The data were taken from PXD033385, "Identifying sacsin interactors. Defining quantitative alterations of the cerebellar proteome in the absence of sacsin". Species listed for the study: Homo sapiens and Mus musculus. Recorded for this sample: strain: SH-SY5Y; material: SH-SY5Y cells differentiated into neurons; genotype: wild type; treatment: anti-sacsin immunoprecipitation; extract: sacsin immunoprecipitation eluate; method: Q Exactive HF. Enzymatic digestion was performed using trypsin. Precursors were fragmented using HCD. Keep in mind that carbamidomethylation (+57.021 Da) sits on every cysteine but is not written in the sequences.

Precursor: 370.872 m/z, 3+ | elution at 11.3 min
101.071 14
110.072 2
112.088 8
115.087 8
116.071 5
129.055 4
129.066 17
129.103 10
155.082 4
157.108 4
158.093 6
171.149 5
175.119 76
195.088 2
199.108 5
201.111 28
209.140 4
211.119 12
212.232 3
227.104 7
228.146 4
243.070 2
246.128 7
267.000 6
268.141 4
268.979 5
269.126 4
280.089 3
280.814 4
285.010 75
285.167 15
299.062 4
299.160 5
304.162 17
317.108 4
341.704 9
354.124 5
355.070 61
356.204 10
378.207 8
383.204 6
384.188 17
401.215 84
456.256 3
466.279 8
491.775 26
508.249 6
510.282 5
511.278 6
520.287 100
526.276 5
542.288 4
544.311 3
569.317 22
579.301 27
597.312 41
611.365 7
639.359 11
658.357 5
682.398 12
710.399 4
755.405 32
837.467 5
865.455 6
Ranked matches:
* AGARPGSLPER (high)
PTMs: none; Formula: C46H79N17O15; Theoretical neutral mass: 1109.5942 Da; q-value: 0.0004; Protein's organism: Homo sapiens; Residues whose order the peaks leave open: none
Annotation: 175.119: y1+, 304.162: y2+, 401.215: y3+, 201.111: y3++, 658.357: y6+, 755.405: y7+, 378.207: y7++, 456.256: y8++, 491.775: y9++, 520.287: y10++, 129.066: b2+, 356.204: b4+, 510.282: b6+, 597.312: b7+, 299.160: b7++, 710.399: b8+, 157.108: y1-H2O+, 158.093: y1-NH3+, 383.204: y3-H2O+, 384.188: y3-NH3+, 511.278: y10-H2O++, 579.301: b7-H2O+, 101.071: a2+, 569.317: a7+, 682.398: a8+, 155.082: internal PG, 199.108: internal PE-CO, 227.104: internal PE, 228.146: internal AR, 285.167: internal GAR, 112.088: Imm-R-NH3